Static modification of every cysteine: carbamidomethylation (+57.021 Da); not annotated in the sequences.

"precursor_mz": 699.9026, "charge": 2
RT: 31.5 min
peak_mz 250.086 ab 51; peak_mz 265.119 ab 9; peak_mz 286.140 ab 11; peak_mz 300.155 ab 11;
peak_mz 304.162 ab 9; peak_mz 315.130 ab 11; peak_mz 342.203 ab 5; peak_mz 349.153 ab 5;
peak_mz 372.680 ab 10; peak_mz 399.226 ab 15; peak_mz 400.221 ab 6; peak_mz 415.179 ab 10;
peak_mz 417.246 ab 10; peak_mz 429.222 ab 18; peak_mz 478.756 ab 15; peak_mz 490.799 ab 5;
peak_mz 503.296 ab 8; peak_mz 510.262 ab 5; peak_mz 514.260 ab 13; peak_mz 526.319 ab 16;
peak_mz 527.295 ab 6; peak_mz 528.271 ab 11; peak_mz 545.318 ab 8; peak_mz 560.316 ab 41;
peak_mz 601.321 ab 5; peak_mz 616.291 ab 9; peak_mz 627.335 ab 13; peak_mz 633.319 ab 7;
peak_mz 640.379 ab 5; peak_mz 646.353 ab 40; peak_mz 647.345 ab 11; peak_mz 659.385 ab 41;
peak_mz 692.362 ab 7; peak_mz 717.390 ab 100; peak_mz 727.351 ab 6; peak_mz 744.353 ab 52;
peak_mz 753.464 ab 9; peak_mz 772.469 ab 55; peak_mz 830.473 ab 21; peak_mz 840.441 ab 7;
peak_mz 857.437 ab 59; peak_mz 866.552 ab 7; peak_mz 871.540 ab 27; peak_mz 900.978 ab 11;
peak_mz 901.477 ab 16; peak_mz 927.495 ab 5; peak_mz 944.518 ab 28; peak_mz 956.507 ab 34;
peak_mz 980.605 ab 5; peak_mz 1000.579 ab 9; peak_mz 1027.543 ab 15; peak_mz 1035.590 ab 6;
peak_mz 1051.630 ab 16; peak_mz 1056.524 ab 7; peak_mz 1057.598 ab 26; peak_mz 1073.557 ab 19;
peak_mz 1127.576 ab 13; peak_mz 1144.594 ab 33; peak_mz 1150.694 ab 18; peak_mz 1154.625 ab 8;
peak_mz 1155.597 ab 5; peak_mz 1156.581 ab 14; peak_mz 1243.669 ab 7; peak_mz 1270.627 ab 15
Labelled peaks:
503.296	y5
560.316	y6
659.385	y7
772.469	y8
871.540	y9
1000.579	y10
1057.598	y11
342.203	b3
399.226	b4
528.271	b5
627.335	b6
510.262	b5-H2O
286.140	int DLG
300.155	int LGE
Rank 1: LDLGEVIVGGTVAR (confidence 0.99)
Chemical formula: C61H107N17O20
Calculated monoisotopic mass: 1397.7878 Da
Error: +2.0 ppm
Matched intensity: 25%
Backbone bonds with an ion: 7 of 13
Protein's organism: Myxococcus xanthus
Observed mass: 1397.791 Da
Specificity: one end was not made by the enzyme
Order not shown by the fragments: L1-L3, G10-R14

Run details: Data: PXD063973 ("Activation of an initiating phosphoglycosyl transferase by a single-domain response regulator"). Taxon: Myxococcus xanthus DK 1622. Experimental condition: strain: DK1622 background; material: cells. The peptides result from digestion with trypsin. Instrument: Orbitrap Exploris 480 (fragmentation by HCD).